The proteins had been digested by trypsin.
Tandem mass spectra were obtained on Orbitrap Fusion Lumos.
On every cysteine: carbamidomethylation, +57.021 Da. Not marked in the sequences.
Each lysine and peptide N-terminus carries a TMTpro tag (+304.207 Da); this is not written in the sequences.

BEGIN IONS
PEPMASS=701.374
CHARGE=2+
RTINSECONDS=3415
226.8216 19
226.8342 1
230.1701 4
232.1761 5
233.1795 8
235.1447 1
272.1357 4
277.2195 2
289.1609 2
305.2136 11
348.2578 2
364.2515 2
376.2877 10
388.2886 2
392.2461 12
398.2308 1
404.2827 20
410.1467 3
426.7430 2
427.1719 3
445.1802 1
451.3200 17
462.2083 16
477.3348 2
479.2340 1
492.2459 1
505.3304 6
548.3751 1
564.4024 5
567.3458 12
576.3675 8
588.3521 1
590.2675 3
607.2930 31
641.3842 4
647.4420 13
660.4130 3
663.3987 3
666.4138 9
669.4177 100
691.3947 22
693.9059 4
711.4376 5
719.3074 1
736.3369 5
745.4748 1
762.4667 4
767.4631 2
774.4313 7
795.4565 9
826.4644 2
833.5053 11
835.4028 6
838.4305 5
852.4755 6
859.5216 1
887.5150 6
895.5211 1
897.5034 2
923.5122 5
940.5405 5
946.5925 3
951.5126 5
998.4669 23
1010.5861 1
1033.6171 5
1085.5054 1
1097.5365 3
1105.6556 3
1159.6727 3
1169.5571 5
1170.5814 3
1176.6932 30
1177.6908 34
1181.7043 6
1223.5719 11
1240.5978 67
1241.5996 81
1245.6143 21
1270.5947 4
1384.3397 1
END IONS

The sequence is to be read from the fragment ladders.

Precursor neutral mass is 1400.733 Da (m/z 701.374, charge state 2+).

y series, reading in from the C-terminus, initial value water plus a proton (19.018):
y2 289.1609: +270.1431 = a gap that could be N + R
y3 479.2340: +190.0731 = W(+3.99)
y? 607.2930: +128.0590 = a gap that could be Q, or A + G
y? 736.3369: +129.0439 = E
y? 835.4028: +99.0659 = V
y? 998.4669: +163.0641 = Y
Taking the last y ion from MH+ leaves 403.27 = V with the terminal +304.21

b series, N-terminal residue first, counted from a proton (1.007):
b1 404.2827: +403.2754 = V with the terminal +304.21
b2 567.3458: +163.0631 = Y
b3 666.4138: +99.0680 = V
b4 795.4565: +129.0427 = E
b5 852.4755: +57.0190 = G
b6 923.5122: +71.0367 = A
(MH+ - H2O) less the final b ion: 460.22 = residues left unassigned

Partial sequence: VYVEGAW[Trp->Kynurenin]<270.1431>.

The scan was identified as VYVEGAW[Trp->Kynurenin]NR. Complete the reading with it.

The gap of 270.1431 is NR, calculated 270.144.
Whole peptide: calculated 1400.737 Da, measured 1400.733.

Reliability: 90%
Ions assigned: 272.14 is y2-NH3 | 289.16 is y2 | 305.21 is whole tag | 376.29 is a1 | 404.28 is b1 | 462.21 is y3-NH3 | 479.23 is y3 | 567.35 is b2 | 590.27 is y5-NH3 | 607.29 is y5 | 666.41 is b3 | 719.31 is y6-NH3 | 736.34 is y6 | 767.46 is a4 | 795.46 is b4 | 835.40 is y7 | 852.48 is b5 | 895.52 is a6 | 923.51 is b6 | 998.47 is y8